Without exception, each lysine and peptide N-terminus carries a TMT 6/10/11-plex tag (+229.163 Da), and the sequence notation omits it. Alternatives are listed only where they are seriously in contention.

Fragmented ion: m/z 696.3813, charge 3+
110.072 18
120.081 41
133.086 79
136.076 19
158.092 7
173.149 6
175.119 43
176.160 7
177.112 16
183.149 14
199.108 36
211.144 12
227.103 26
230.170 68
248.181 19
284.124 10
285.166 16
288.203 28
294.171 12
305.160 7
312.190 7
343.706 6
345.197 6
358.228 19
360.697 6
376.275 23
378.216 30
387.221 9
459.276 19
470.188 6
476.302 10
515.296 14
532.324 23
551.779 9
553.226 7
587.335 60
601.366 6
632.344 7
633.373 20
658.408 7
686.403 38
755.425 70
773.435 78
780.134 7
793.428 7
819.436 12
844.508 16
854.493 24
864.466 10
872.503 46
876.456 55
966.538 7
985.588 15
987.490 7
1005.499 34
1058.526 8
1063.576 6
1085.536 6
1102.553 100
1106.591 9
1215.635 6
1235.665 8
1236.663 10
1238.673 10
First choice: QTQVSVLPEGGETPLFR
Match confidence: high, 99%
Mods: only the fixed ones | Chemical formula: C90[13C]4H152N23[15N]O29 | Backbone bonds with an ion: 13 of 16 | Taxon: Equus caballus | Order not shown by the fragments: G11-E12, P14-F16
Annotated peaks: Imm-F at 120.081 | y1-NH3 at 158.092 | y1 at 175.119 | int. LP-CO at 183.149 | int. TP at 199.108 | int. LP at 211.144 | int. PE at 227.103 | intact tag at 230.170 | int. PEG at 284.124 | y2-NH3 at 305.160 | int. TPL at 312.190 | b1 at 358.228 | b2 at 459.276 | int. PEGGE at 470.188 | y4-NH3 at 515.296 | y4 at 532.324 | y10 2+ at 551.779 | b3 at 587.335 | y5 at 633.373 | a4 at 658.408 | b4 at 686.403 | b5-H2O at 755.425 | b5 at 773.435 | y7 at 819.436 | a6 at 844.508 | b6-H2O at 854.493 | b6 at 872.503 | y8 at 876.456 | b7 at 985.588 | y9-H2O at 987.490 | y9 at 1005.499 | y10-NH3 at 1085.536 | y10 at 1102.553 | y11 at 1215.635

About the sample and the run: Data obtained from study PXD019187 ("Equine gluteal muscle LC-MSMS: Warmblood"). The sample was obtained from Equus caballus. Sample details: strain: Warmblood; material: gluteus medius muscle; mixed groups: myofibrillar myopathy and control horses in one TMT10 set; extract: RIPA buffer protein extract, tryptic peptides. Enzymatic digestion was performed using trypsin. These spectra were measured on Q Exactive HF.